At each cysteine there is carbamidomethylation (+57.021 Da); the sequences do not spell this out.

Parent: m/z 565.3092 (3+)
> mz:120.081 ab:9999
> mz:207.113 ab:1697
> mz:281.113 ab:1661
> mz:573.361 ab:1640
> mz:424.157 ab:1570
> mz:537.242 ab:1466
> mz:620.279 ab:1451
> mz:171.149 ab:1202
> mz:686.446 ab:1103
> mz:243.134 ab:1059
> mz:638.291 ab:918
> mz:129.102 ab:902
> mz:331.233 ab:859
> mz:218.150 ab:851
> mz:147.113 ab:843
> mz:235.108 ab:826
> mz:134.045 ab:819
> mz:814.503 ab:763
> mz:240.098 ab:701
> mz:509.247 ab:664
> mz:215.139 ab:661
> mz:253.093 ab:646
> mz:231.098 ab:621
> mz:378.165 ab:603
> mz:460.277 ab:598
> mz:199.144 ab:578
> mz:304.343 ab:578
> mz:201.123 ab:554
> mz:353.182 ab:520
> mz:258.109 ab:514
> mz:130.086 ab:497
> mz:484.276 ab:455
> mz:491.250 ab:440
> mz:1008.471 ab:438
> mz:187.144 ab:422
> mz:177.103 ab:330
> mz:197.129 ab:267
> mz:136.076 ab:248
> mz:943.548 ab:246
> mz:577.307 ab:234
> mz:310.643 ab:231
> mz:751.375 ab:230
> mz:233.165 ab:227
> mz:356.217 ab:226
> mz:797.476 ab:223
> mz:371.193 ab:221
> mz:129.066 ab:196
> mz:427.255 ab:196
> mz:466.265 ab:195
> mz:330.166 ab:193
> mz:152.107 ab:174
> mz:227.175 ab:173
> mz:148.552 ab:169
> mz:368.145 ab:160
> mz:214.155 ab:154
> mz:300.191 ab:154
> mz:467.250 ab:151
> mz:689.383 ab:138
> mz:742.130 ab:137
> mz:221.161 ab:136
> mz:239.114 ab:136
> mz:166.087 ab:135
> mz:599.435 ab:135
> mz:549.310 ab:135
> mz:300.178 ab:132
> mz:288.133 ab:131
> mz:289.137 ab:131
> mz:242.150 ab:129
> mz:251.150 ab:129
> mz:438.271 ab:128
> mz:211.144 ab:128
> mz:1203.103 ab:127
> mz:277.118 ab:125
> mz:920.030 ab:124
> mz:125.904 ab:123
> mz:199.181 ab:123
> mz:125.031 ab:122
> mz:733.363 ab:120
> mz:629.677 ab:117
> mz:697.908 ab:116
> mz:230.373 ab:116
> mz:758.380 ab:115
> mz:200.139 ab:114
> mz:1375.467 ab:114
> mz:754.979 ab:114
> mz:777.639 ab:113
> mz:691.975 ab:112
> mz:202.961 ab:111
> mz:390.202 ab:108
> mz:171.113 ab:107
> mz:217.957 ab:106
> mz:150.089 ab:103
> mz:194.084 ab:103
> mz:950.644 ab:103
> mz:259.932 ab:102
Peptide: HDGNLTLEQIIEIAK, probability 99%
Mass error: +0.7 ppm; Explained intensity: 38%; Observed mass: 1692.906 Da; Order not fixed by the main ion series: H1-D2, G3-N4
Fragment matches:
| m/z | ion |
|---|---|
| 129.102 | y1-H2O |
| 130.086 | y1-NH3 |
| 147.113 | y1 |
| 200.139 | y2-H2O |
| 201.123 | y2-NH3 |
| 218.150 | y2 |
| 253.093 | b2 |
| 310.643 | b6-H2O²⁺ |
| 331.233 | y3 |
| 353.182 | int. LEQ-H2O |
| 356.217 | int. IIE |
| 371.193 | int. LEQ |
| 424.157 | b4 |
| 427.255 | int. IEIA |
| 460.277 | y4 |
| 484.276 | int. LEQI |
| 509.247 | a5 |
| 537.242 | b5 |
| 573.361 | y5 |
| 620.279 | b6-H2O |
| 638.291 | b6 |
| 686.446 | y6 |
| 733.363 | b7-H2O |
| 751.375 | b7 |
| 797.476 | y7-NH3 |
| 814.503 | y7 |
| 943.548 | y8 |
| 1008.471 | b9 |

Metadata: Digestion: trypsin. The instrument was Q Exactive.